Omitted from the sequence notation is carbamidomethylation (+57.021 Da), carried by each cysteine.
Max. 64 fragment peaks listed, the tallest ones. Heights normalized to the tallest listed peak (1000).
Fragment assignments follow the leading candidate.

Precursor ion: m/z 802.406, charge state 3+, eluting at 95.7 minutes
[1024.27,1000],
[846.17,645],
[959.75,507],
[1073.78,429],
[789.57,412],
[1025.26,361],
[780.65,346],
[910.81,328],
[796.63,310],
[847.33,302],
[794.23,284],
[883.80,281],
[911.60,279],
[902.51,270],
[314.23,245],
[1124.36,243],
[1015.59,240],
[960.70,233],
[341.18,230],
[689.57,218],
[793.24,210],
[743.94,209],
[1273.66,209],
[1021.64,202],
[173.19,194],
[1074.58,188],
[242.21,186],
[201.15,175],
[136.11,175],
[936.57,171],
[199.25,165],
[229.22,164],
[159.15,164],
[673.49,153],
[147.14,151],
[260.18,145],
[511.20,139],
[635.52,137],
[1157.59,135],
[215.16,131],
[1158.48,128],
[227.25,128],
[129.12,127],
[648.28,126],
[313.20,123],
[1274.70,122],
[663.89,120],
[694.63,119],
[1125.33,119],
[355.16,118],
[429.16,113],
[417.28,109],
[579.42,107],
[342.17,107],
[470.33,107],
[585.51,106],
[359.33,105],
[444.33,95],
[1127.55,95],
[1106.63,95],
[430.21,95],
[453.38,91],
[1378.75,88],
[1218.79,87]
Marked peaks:
201.15 y3^2
1157.59 y9
579.42 y9^2
689.57 y11^2
789.57 y13^2
902.51 y15^2
959.75 y16^2
1024.27 y17^2
1073.78 y18^2
1124.36 y19^2
159.15 b2
260.18 b3
359.33 b4
780.65 y13-H2O^2
242.21 b3-H2O
341.18 b4-H2O
846.17 y14^2 or b15^2
796.63 p-H2O^3
136.11 immonium Y
Putative IDs:
1. SATVENLIEAGYHSW(+31.99)SNLLLR (moderate)
Neutral mass: 2404.196 Da

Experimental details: Sample from Arabidopsis thaliana. Sample details: material: seedlings; time: 10 days old. Proteins were cut into peptides with trypsin. Spectrometer: Orbitrap Fusion. Fragment m/z values are accurate only to about 0.5.